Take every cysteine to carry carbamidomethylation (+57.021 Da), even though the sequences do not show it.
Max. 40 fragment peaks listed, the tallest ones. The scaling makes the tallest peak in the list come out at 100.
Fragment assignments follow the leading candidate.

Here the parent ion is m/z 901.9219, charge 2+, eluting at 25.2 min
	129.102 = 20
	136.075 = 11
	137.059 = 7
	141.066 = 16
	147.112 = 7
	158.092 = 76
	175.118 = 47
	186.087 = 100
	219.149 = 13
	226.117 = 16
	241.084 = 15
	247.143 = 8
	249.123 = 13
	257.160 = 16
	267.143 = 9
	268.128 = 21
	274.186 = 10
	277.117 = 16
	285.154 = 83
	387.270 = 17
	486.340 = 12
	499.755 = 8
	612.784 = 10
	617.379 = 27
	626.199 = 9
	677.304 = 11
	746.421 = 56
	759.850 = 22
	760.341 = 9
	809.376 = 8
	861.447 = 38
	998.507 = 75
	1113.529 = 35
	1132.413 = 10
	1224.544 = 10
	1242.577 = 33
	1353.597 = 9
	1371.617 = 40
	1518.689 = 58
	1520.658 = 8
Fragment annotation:
  158.09 a2
  175.12 y1
  186.09 b2
  219.15 int(VF-CO)
  247.14 int(VF)
  249.12 int(FE-CO)
  257.16 a3
  267.14 b3-H2O
  268.13 b3-NH3
  274.19 y2
  277.12 int(FE)
  285.15 b3
  387.27 y3
  486.34 y4
  499.76 y8^2+
  612.78 y10-H2O^2+
  617.38 y5
  677.30 y11-H2O^2+
  746.42 y6
  759.85 y12^2+
  809.38 y13^2+
  861.45 y7
  998.51 y8
  1113.53 y9
  1242.58 y10
  1353.60 y11-H2O
  1371.62 y11
  1518.69 y12
Possible peptides:
#1 NAVFEEDHDEMVIVR	99%
Modified residues: none
Error: -0.7 ppm
Explained intensity: 86%
Bond coverage: 13 of 14
Protein: GTP cyclohydrolase 1 (FOL2, P51601)
Position in protein: 110-124
Species: Saccharomyces cerevisiae
Residues whose order the peaks leave open: N1-A2

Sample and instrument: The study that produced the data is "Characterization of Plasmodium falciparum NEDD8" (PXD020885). The sample material stems from Saccharomyces cerevisiae. Experimental condition: strain: BY4741; material: anti-HA immunoprecipitate of cell lysate; genotype: rub1 deletion expressing HA-tagged P. falciparum NEDD8; treatment: anti-HA immunoprecipitation; medium: YPD; extract: in-gel tryptic digest. The digestion used trypsin. MS2 spectra: HCD, acquired on Q Exactive HF.